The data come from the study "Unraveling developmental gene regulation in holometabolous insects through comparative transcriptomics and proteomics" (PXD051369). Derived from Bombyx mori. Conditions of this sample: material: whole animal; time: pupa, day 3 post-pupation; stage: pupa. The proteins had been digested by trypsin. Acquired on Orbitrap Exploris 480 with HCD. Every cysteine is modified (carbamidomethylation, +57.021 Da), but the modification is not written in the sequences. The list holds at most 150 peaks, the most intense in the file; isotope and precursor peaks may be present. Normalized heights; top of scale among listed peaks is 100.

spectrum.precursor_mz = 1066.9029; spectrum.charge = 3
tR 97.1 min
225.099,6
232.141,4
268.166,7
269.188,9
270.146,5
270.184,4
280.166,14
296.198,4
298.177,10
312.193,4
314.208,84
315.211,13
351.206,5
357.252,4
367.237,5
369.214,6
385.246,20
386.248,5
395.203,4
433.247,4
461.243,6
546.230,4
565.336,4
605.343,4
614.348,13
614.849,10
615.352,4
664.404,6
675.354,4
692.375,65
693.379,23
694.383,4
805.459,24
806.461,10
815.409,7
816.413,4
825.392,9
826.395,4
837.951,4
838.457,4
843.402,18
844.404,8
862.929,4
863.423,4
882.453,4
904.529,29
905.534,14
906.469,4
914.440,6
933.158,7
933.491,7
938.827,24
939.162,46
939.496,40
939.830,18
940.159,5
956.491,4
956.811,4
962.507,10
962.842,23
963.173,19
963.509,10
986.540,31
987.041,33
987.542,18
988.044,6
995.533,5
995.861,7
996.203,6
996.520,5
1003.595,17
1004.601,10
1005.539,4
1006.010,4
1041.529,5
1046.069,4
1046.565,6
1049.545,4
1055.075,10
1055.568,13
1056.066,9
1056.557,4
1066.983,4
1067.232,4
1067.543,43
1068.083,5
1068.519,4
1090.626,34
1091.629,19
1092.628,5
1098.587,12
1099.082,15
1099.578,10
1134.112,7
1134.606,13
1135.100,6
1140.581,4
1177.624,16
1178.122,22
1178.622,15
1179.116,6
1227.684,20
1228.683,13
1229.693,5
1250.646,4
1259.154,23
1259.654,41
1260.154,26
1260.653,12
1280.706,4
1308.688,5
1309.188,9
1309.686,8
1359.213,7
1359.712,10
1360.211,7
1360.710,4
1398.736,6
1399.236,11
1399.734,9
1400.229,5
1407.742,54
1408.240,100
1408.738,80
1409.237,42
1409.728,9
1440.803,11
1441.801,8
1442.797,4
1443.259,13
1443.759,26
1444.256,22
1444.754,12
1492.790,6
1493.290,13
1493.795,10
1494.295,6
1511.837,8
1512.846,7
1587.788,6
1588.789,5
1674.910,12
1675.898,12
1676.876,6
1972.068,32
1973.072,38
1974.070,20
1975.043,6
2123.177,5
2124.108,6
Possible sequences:
1) TLVAPTVYSASHPTVYAGGVHSVVIPSLYGR [99%]
Modifications: none
Chemical formula: C147H228N38O42
Calculated mass: 3197.6873 Da
Explained intensity: 80%
Cleavages seen: 22 of 30
From protein: Putative cuticle protein (BmorCPR59, C0H6Q1)
Location: 136-166
Organism: Bombyx mori
What each peak is: y2 at 232.141 | y3 at 395.203 | y6 at 692.375 | y7 at 805.459 | y8 at 904.529 | y9 at 1003.595 | y10 at 1090.626 | y11 at 1227.684 | y11 2+ at 614.348 | y14 at 1440.803 | y15 at 1511.837 | y16 at 1674.910 | y16 2+ at 837.951 | y19 at 1972.068 | y19 2+ at 986.540 | y20 2+ at 1055.075 | y21 2+ at 1098.587 | y22 2+ at 1134.112 | y23 2+ at 1177.624 | y24 2+ at 1259.154 | y25 2+ at 1308.688 | y26 2+ at 1359.213 | y27 2+ at 1407.742 | y28 2+ at 1443.259 | y28 3+ at 962.507 | y29 2+ at 1492.790 | y29 3+ at 995.533 | b3 at 314.208 | b4 at 385.246 | y6-NH3 at 675.354 | y11-H2O 2+ at 605.343 | y20-H2O 2+ at 1046.069 | y20-NH3 2+ at 1046.565 | y24-NH3 2+ at 1250.646 | y27-H2O 2+ at 1398.736 | y27-NH3 2+ at 1399.236 | b3-H2O at 296.198 | b4-H2O at 367.237 | b6-H2O at 565.336 | b7-H2O at 664.404 | a4 at 357.252 | int SH at 225.099 | int VAP at 268.166 | int APT at 270.146 | int PTV-H2O at 280.166 | int PTV at 298.177 | int VAPT at 369.214 | int PTVY at 461.243 | b3 M+1 at 315.211 | b4 M+1 at 386.248 | y11 2+ M+1 at 614.849 | y11 2+ M+2 at 615.352 | y6 M+1 at 693.379 | y6 M+2 at 694.383 | y7 M+1 at 806.461 | y16 2+ M+1 at 838.457 | y8 M+1 at 905.534 | y28 3+ M+1 at 962.842 | y28 3+ M+2 at 963.173 | y28 3+ M+3 at 963.509 | y19 2+ M+1 at 987.041 | y19 2+ M+2 at 987.542 | y19 2+ M+3 at 988.044 | y29 3+ M+1 at 995.861 | y29 3+ M+2 at 996.203 | y9 M+1 at 1004.601 | y20 2+ M+1 at 1055.568 | y20 2+ M+2 at 1056.066 | y10 M+1 at 1091.629 | y10 M+2 at 1092.628 | y21 2+ M+1 at 1099.082 | y21 2+ M+2 at 1099.578 | y22 2+ M+1 at 1134.606 | y22 2+ M+2 at 1135.100 | y23 2+ M+1 at 1178.122 | y23 2+ M+2 at 1178.622 | y23 2+ M+3 at 1179.116 | y11 M+1 at 1228.683 | y11 M+2 at 1229.693 | y24 2+ M+1 at 1259.654 | y24 2+ M+2 at 1260.154 | y24 2+ M+3 at 1260.653 | y25 2+ M+1 at 1309.188 | y25 2+ M+2 at 1309.686 | y26 2+ M+1 at 1359.712 | y26 2+ M+2 at 1360.211 | y26 2+ M+3 at 1360.710 | y27-NH3 2+ M+1 at 1399.734 | y27-NH3 2+ M+2 at 1400.229 | y27 2+ M+1 at 1408.240 | y27 2+ M+2 at 1408.738 | y27 2+ M+3 at 1409.237 | y14 M+1 at 1441.801 | y14 M+2 at 1442.797 | y28 2+ M+1 at 1443.759 | y28 2+ M+2 at 1444.256 | y28 2+ M+3 at 1444.754 | y29 2+ M+1 at 1493.290 | y29 2+ M+2 at 1493.795 | y29 2+ M+3 at 1494.295 | y15 M+1 at 1512.846 | y19 M+1 at 1973.072 | y19 M+2 at 1974.070